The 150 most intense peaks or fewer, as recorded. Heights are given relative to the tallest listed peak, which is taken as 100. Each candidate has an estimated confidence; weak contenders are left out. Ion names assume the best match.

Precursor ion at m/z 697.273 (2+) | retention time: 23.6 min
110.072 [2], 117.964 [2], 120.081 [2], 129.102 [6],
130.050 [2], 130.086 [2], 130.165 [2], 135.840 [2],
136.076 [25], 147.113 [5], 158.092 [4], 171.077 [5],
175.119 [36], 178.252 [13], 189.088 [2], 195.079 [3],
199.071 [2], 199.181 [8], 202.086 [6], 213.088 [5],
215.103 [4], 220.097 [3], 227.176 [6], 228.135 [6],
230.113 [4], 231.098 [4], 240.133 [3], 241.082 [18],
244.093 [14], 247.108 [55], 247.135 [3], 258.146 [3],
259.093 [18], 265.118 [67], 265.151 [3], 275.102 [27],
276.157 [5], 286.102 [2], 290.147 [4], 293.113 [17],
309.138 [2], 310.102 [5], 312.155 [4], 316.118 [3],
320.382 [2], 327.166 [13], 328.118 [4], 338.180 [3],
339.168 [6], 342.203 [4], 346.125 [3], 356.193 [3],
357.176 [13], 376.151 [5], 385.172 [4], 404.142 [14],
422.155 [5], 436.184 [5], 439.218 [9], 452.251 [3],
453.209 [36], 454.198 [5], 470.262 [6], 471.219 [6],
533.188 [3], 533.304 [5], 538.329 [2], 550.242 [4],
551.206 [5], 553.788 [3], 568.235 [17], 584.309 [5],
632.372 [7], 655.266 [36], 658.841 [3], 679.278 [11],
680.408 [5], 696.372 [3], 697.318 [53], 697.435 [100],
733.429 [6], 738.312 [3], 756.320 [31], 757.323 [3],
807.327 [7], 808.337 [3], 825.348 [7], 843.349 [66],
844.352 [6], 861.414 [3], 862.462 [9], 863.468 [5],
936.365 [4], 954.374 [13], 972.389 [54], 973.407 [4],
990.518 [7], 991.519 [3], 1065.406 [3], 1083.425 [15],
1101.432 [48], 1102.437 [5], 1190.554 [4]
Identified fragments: 136.076 Imm-Y, 158.092 y1-NH3, 171.077 internal-ST-H2O, 175.119 y1, 189.088 internal-ST, 231.098 internal-EE-CO, 241.082 internal-EE-H2O, 259.093 internal-EE, 265.118 a2, 275.102 b2-H2O, 290.147 y2, 293.113 b2, 346.125 internal-EES, 404.142 b3-H2O, 422.155 b3, 436.184 y3-NH3, 453.209 y3, 533.188 b4-H2O, 568.235 y4, 655.266 y5, 738.312 y6-H2O, 756.320 y6, 757.323 y6 13C, 843.349 y7, 844.352 y7 13C, 954.374 y8-H2O, 972.389 y8, 1083.425 y9-H2O, 1101.432 y9, 1102.437 y9 13C
Rank 1: EYEESTSDYDR
Estimated probability: 0.99
Modified residues: none
Calculated mass: 1392.5317 Da
Explained intensity: 52%
Observed mass: 1392.531 Da

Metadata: The sample was obtained from Moorella thermoacetica ATCC 39073. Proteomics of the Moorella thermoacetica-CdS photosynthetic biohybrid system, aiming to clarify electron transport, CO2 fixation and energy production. The sample: strain: ATCC 39073. The enzyme used for digestion was trypsin. Instrument: Orbitrap Fusion Lumos; fragmentation: HCD.